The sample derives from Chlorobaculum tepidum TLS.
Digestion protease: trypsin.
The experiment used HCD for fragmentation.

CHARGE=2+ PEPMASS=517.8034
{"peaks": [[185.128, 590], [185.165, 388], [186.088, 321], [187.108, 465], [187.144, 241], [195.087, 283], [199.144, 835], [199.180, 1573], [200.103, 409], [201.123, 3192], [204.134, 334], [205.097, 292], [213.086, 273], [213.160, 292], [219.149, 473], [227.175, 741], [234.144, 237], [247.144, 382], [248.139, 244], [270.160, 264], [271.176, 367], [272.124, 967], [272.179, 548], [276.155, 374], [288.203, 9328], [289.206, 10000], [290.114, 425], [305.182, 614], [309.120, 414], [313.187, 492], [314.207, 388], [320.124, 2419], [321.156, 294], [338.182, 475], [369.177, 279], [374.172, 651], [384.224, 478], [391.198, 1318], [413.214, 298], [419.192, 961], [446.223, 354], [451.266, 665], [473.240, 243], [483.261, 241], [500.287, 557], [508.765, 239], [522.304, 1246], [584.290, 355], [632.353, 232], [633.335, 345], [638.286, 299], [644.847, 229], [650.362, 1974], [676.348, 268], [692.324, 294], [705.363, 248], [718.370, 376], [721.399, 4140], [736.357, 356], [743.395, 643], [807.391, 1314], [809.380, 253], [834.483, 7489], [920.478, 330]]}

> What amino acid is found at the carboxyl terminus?
Arginine (R)

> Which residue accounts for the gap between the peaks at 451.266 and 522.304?
Gap: 71.038 | Match: alanine (A) | Residue mass: 71.037

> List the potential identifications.
TVLAQAIYR
Conf.: firm, 99%
Competing matches: none in contention

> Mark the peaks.
338.182 is y2 | 451.266 is y3 | 522.304 is y4 | 650.362 is y5 | 721.399 is y6 | 834.483 is y7 | 201.123 is b2 | 314.207 is b3 | 321.156 is y2-NH3 | 633.335 is y5-NH3 | 313.187 is internal LAQ | 384.224 is internal LAQA

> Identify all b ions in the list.
b2 and b3.

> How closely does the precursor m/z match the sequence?
Using the theoretical m/z of 517.8033, one obtains an error of +0.2 ppm.

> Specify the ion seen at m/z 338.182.
For m/z 338.182, the assignment is y2: the last 2 residues (YR), charge 1+.

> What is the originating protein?
Chaperonin GroEL (groEL, Q8KF02), residues 93 to 101.